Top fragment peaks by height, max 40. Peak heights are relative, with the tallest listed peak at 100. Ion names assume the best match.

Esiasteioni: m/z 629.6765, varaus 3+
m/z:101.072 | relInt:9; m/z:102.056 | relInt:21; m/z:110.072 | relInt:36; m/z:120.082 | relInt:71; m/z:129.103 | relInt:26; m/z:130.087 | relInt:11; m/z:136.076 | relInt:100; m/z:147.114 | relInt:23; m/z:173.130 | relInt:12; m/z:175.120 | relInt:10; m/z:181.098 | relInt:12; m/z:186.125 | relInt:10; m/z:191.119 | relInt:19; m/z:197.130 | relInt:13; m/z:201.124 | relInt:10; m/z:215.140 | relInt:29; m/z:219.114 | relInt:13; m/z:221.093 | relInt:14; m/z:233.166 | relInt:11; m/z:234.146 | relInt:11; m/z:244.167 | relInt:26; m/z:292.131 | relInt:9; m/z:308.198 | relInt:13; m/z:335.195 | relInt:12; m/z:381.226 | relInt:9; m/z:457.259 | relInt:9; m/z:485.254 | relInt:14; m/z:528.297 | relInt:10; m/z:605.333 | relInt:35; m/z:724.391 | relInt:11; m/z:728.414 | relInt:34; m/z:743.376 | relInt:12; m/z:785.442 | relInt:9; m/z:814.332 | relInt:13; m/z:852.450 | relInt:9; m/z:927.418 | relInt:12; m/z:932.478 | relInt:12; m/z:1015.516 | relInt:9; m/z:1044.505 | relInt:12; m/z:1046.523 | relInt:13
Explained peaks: y1 = 147.114 | y2 = 244.167 | y3 = 381.226 | y3^2 = 191.119 | y4 = 528.297 | y6 = 728.414 | b3 = 308.198 | b6 = 605.333 | b9 = 932.478 | b10 = 1046.523 | y1-H2O = 129.103 | y1-NH3 = 130.087 | int(IS-CO) = 173.130 | int(IS) = 201.124 | int(SIFH) = 485.254 | Imm-E = 102.056 | Imm-H = 110.072 | Imm-F = 120.082
Proposed peptide: PPIPAEPTENISIFHPK
Assignment confidence: 99%
Could also be: none found
Elemental formula: C88H135N21O25
Calculated mass: 1885.9938 Da
Precursor mass error: +7.3 ppm
Intensity explained: 53%
Cleavages seen: 9 of 16
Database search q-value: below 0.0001
Source protein: Probable endonuclease LCL3 (LCL3, Q5AKW3)
Protein positions: 2-18
Protein's organism: Candida albicans

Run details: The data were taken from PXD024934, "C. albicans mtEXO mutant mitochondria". This sample is of Candida albicans origin. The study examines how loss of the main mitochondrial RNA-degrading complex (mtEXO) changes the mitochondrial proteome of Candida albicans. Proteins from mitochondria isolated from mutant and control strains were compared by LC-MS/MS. Conditions of this sample: material: isolated mitochondria; extract: FASP trypsin digest. Proteins were subjected to digestion with trypsin. Which instrument and fragmentation? LTQ Orbitrap Elite and HCD.